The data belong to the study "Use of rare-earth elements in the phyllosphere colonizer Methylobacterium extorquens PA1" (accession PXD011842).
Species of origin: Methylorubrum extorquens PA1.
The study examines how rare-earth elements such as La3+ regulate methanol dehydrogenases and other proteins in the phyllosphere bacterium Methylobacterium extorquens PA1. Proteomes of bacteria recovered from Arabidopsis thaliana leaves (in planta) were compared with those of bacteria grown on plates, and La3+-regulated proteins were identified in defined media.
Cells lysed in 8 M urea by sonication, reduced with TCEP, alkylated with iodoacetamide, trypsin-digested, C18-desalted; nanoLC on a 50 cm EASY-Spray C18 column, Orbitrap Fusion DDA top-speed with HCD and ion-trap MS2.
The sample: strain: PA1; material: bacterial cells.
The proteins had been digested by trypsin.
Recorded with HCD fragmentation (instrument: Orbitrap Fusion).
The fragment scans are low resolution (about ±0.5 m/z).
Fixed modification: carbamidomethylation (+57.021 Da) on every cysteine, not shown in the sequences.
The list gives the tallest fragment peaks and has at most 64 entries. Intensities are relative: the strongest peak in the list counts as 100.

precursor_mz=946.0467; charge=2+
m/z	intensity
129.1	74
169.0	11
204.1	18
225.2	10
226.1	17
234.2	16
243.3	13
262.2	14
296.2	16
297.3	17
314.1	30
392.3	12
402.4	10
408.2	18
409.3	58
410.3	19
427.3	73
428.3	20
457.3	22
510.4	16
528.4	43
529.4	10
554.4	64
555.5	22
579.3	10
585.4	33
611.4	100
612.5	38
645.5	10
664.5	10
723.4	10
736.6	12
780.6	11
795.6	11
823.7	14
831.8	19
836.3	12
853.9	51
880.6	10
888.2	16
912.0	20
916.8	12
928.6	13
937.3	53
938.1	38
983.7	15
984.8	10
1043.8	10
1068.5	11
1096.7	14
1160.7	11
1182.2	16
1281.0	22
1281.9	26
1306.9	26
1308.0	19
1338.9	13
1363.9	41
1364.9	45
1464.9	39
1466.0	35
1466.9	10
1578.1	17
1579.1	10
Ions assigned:
  204.1 y2
  457.3 y5
  554.4 y6
  611.4 y7
  823.7 y9
  983.7 y10
  1096.7 y11
  1306.9 y13
  1363.9 y14
  1464.9 y15
  1578.1 y16
  853.9 y17^2+
  314.1 b3
  427.3 b4
  528.4 b5
  585.4 b6
  795.6 b8
  129.1 y1-H2O
  296.2 b3-H2O
  297.3 b3-NH3
  409.3 b4-H2O
  510.4 b5-H2O
  664.5 b7-H2O
  880.6 a9
  937.3 p-H2O^2+
  428.3 b4 13C
  529.4 b5 13C
  555.5 y6 13C
  612.5 y7 13C
  984.8 y10 13C
  1308.0 y13 13C
  1466.0 y15 13C
  1579.1 y16 13C
Peptide matches: {"ANKLTGPILCLVGPPGVGK": "high"}
Chemical formula: C85H147N23O23S | Calculated mass: 1890.0761 Da | Precursor mass error: +1.5 ppm | Backbone bonds with an ion: 12 of 18 | Order not fixed by the main ion series: A1-N2, P7-I8, L11-V12, P15-V17, G18-K19